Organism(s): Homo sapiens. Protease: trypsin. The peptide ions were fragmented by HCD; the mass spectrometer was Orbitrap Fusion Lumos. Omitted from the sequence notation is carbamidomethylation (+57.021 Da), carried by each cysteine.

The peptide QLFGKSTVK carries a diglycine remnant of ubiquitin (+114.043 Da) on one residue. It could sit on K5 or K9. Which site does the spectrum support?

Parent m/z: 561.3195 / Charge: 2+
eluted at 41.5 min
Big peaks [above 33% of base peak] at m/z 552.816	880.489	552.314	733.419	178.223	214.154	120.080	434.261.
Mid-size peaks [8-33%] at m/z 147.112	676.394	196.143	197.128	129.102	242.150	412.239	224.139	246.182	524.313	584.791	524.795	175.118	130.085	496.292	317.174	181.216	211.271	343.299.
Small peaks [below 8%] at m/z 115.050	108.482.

The peptide is QLFGK[+114.0429]STVK; the site is K5. The evidence from y1 at 147.112, y2 at 246.182 and y4 at 434.261 fits K5 and not K9.

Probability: 0.99
Peak annotations: {"immonium F": 120.080, "y1-H2O": 129.102, "y1-NH3": 130.085, "y1": 147.112, "a2": 214.154, "b2-H2O": 224.139, "b2": 242.150, "y2": 246.182, "y4": 434.261, "precursor-H2O 2+": 552.314, "precursor-H2O 2+ 13C": 552.816, "y5": 676.394, "y6": 733.419, "y7": 880.489}